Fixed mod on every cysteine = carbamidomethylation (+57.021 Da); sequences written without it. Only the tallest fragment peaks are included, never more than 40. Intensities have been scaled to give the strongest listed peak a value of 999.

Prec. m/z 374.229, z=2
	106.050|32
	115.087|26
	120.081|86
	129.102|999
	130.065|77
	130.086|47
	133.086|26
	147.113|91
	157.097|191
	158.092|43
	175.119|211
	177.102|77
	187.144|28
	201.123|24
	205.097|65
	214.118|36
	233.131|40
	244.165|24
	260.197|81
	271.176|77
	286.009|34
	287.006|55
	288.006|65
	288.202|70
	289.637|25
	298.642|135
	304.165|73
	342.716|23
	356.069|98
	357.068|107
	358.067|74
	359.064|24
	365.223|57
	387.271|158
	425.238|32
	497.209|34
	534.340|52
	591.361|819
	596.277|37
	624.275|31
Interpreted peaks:
ion	m/z
y1+ +R	175.119
y2+ +L	288.202
y3+ +V	387.271
y4+ +F	534.340
y5+ +G	591.361
b2+ +GV	157.097
b3+ +G	214.118
y1-NH3+	158.092
y2-NH3+	271.176
a2+	129.102
p-H2O++	365.223
GF-CO internal	177.102
GF internal	205.097
VGF internal	304.165
imm F	120.081
Sequences that fit:
- GVGFVLR, 0.98
Modifications: none | Molecular formula: C35H58N10O8 | Calculated mass: 746.4439 Da | Intensity explained: 70% | Bond coverage: 5 of 6 | Source protein: Transcriptional regulatory protein PrrA (prrA, P9WGM1) | Position in protein: 225-231 | Taxon: Mycobacterium tuberculosis | Measured neutral mass: 746.443 Da | Stretches of unproven order: G1-V2

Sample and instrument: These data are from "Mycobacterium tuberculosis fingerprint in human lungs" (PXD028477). Species listed for the study: Homo sapiens and Mycobacterium tuberculosis H37Rv. The digestion used trypsin. The experiment used Q Exactive HF-X as its mass spectrometer.